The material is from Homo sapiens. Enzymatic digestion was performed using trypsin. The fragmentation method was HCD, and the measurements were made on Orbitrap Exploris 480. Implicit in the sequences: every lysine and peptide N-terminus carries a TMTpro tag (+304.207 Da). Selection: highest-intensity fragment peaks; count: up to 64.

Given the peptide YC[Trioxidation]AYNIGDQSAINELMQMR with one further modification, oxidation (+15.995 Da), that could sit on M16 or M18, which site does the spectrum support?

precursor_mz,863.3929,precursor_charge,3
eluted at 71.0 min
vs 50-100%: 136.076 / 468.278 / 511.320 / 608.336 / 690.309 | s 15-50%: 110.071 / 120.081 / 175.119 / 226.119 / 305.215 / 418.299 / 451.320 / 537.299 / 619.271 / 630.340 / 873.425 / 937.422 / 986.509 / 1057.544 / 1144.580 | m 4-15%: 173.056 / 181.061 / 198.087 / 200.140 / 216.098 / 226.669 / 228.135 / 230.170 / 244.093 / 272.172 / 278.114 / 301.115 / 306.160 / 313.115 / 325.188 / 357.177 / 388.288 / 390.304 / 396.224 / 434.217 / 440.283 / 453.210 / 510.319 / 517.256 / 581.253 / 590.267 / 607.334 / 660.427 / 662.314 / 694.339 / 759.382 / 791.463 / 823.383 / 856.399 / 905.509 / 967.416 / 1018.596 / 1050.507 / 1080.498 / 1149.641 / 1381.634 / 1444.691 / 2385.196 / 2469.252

The peptide is YC[Trioxidation]AYNIGDQSAINELM[Oxidation]QMR, with the modification on M16. The evidence from y_2+ at 306.160 and y_3+ at 434.217 fits M16 and not M18.

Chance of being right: 90%
Peak assignments:
| m/z | ion |
|---|---|
| 136.076 | imm(Y) |
| 175.119 | y_1+ |
| 301.115 | internal GDQ |
| 305.215 | tag ion |
| 306.160 | y_2+ |
| 357.177 | internal INE |
| 434.217 | y_3+ |
| 440.283 | a_1+ |
| 468.278 | b_1+ |
| 517.256 | y_4-CH4SO+ |
| 581.253 | y_4+ |
| 619.271 | b_2+ |
| 630.340 | y_5-CH4SO+ |
| 662.314 | a_3+ |
| 690.309 | b_3+ |
| 694.339 | y_5+ |
| 759.382 | y_6-CH4SO+ |
| 823.383 | y_6+ |
| 873.425 | y_7-CH4SO+ |
| 937.422 | y_7+ |
| 967.416 | b_5+ |
| 986.509 | y_8-CH4SO+ |
| 1050.507 | y_8+ |
| 1057.544 | y_9-CH4SO+ |
| 1080.498 | b_6+ |
| 1144.580 | y_10-CH4SO+ |
| 1444.691 | y_13-CH4SO+ |